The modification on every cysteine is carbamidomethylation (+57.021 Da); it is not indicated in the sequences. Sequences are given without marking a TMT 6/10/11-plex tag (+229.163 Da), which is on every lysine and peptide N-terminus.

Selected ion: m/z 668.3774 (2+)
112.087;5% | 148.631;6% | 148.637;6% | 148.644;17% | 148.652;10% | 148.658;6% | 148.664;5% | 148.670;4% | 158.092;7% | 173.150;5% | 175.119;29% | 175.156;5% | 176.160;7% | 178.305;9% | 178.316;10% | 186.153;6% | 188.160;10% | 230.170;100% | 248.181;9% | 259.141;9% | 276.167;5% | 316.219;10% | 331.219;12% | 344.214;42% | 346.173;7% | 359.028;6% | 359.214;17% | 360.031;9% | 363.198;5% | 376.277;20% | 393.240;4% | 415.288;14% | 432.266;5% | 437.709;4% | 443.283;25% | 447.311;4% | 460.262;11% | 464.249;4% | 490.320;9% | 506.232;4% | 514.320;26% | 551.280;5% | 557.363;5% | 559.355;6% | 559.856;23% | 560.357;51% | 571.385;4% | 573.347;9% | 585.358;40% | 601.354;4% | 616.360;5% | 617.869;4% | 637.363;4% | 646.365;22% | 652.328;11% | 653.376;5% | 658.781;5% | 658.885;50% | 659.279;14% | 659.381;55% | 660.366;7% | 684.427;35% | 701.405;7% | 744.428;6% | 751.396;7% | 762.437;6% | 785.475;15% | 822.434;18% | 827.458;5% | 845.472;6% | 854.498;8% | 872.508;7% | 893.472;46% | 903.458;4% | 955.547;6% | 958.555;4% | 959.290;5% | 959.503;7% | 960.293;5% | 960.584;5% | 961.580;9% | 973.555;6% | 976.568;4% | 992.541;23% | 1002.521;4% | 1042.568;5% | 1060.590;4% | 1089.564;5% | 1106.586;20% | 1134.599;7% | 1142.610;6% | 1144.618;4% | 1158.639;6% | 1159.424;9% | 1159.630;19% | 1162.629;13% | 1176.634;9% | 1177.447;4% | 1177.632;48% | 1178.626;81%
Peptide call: NVAAVTSTSTR
Confidence: 99%
Mods: only the fixed ones | Calculated mass: 1334.7357 Da | Intensity explained: 40% | Cleavages seen: 10 of 10 | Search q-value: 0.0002 | Protein's organism: Arabidopsis thaliana | Observed mass: 1334.740 Da
Interpreted peaks: 230.17 -> cleaved tag, 893.47 -> y9, 344.21 -> b1, 585.36 -> b4, 684.43 -> b5, 175.12 -> y1, 514.32 -> b3, 443.28 -> b2, 992.54 -> y10, 822.43 -> y8, 785.48 -> b6, 415.29 -> a2, 652.33 -> y6, 316.22 -> a1, 259.14 -> y2-NH3, 854.50 -> b7-H2O, 872.51 -> b7, 751.40 -> y7, 158.09 -> y1-NH3, 346.17 -> y3-NH3, 955.55 -> b8-H2O, 973.56 -> b8, 1042.57 -> b9-H2O, 363.20 -> y3, 276.17 -> y2, 557.36 -> a4, 112.09 -> imm R-NH3, 551.28 -> y5, 1144.62 -> b10-NH3, 464.25 -> y4, 1060.59 -> b9

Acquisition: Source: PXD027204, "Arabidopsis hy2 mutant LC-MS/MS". Sample origin: Arabidopsis thaliana. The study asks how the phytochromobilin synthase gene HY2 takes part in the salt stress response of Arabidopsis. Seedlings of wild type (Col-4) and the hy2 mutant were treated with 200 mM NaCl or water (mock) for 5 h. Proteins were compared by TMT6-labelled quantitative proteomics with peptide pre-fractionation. Sample details: strain: Col-4; material: seedlings; genotype: wild type; medium: half-strength Murashige and Skoog, 1% sucrose, agar; fraction: 5. Protease: trypsin. MS2 spectra: HCD, acquired on Orbitrap Fusion Lumos.